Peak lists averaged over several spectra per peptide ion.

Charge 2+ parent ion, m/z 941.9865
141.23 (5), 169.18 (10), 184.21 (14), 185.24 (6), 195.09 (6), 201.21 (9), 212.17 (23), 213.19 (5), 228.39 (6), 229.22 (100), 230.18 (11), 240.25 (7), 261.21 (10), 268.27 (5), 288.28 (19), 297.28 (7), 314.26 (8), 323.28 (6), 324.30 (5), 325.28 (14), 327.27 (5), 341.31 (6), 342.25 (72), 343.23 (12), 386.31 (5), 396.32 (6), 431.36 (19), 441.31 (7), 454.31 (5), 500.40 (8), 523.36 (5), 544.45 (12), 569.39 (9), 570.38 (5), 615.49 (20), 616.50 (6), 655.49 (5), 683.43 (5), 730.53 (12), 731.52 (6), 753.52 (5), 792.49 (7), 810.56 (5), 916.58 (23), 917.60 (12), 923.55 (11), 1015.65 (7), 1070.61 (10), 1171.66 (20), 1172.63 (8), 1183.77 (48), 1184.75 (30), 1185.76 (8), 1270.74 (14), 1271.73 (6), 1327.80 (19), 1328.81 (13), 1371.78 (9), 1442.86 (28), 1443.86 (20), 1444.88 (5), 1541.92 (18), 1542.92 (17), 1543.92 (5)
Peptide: NNIVDGSPAVWDALGLNK (near certain)
Elemental formula: C83H131N23O27
Source protein: Kiwellin-1 (KWL1, A0A1D6GNR3)
Location: 169-186
Organism: Zea mays
Order taken from the database: P8-A9, G15-L16, N17-K18
Peak identities:
261.21,y2
431.36,y4
544.45,y5
615.49,y6
730.53,y7
916.58,y8
1015.65,y9
1183.77,y11
1270.74,y12
1327.80,y13
1442.86,y14
1541.92,y15
229.22,b2
342.25,b3
441.31,b4
655.49,y13-H2O++
212.17,b2-NH3
325.28,b3-NH3
683.43,b7-NH3
201.21,a2
314.26,a3
616.50,y6 isotope
731.52,y7 isotope
917.60,y8 isotope
1184.75,y11 isotope
1271.73,y12 isotope
1328.81,y13 isotope
1443.86,y14 isotope
1542.92,y15 isotope

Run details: The sample analysed here came from Zea mays. These are HCD spectra. The fragment scans are low resolution (about ±0.5 m/z).